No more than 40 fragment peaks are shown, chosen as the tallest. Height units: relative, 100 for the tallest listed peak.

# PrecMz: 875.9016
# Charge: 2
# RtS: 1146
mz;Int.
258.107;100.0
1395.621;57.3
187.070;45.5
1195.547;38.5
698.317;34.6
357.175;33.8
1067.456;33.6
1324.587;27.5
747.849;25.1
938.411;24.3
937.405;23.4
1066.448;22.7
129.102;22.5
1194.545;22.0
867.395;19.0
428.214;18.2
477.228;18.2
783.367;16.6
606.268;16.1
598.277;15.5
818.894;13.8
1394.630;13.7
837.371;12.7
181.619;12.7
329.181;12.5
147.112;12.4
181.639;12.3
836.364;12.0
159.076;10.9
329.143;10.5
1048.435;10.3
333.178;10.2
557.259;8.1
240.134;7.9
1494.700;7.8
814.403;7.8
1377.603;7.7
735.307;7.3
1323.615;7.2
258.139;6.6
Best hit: DAAVAEKETTEEGSGEK
Confidence: secure, 99%
Close rivals: nothing close
Mods: none; Chemical formula: C70H115N19O33; Theoretical neutral mass: 1749.7905 Da; Explained intensity: 61%; Cleavages seen: 13 of 16; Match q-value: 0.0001
Fragment assignments: b_3 (258.107); b_2 (187.070); b_4 (357.175); y_9 M+1 (938.411); y_9 (937.405); y_10 (1066.448); y_1-H2O (129.102); y_11 (1194.545); parent-NH3++ (867.395); b_5 (428.214); y_5 (477.228); y_6 (606.268); y_13 (1394.630); y_8 M+1 (837.371); a_4 (329.181); y_1 (147.112); y_8 (836.364); a_2 (159.076); y_10-H2O (1048.435); y_3 (333.178); b_6 (557.259); b_8 (814.403); y_13-NH3 (1377.603); y_7 (735.307); y_12 (1323.615)

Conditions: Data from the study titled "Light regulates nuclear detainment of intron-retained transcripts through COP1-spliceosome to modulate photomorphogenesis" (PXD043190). This one is from Arabidopsis thaliana. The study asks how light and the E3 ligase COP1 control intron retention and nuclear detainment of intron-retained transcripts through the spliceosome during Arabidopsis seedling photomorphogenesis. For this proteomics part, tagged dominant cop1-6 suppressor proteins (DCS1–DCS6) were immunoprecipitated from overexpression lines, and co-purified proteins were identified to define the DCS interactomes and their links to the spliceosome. The sample: genotype: DCS3 overexpression (HA tag); treatment: immunoprecipitation bait DCS3 (HA tag). The protease here was trypsin. Precursors were fragmented using HCD; instrument: Orbitrap Fusion.